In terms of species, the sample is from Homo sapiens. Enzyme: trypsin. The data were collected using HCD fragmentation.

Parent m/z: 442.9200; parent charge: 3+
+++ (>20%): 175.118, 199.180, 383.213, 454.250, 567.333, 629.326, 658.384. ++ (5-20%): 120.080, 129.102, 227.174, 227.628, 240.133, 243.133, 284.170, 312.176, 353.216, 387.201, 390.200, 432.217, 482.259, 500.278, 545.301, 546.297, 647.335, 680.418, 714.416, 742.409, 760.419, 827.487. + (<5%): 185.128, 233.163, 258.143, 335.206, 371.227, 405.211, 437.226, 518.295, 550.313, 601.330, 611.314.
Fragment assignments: 120.080 (immonium F), 175.118 (y1), 185.128 (int. LA), 199.180 (int. IL-28), 227.174 (int. IL), 227.628 (y4^2), 240.133 (b2-18), 243.133 (int. LE), 258.143 (b2), 284.170 (y5^2), 312.176 (y2), 353.216 (b3-18), 371.227 (b3), 383.213 (y3), 390.200 (int. LEF), 437.226 (y4-17), 454.250 (y4), 482.259 (b4-18), 518.295 (int. KLEF), 567.333 (y5), 629.326 (b5-18), 647.335 (b5), 680.418 (y6), 742.409 (b6-18), 760.419 (b6), 827.487 (y7)
Best hit: EKLEFILAAHR
ID confidence: confident, 99%
Chemical formula: C61H99N17O16
Theoretical neutral mass: 1325.7456 Da
Precursor error: -5.6 ppm
Share of listed intensity explained: 78%
Bond coverage: 9 of 10
Source protein: Protein c-Fos (FOS, P01100)
Position in protein: 191-201
Measured neutral mass: 1325.738 Da